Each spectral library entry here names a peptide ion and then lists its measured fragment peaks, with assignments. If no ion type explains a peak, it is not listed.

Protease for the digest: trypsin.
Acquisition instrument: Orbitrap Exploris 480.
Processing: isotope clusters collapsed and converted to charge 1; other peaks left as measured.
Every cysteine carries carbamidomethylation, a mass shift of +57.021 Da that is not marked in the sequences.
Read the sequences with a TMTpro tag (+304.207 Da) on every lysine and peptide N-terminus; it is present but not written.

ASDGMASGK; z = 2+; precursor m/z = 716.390
305.214 196 tag ion
348.256 66 a1
376.251 112 b1
451.319 83 y1
463.281 39 b2
508.341 93 y2
578.310 217 b3
595.373 129 y3
635.331 46 b4
666.409 82 y4
738.376 83 a5
766.370 193 b5
809.414 28 a6
837.408 144 b6
854.471 251 y6
924.438 26 b7
1056.531 94 y8
1431.772 999 parent
Conf.: 99%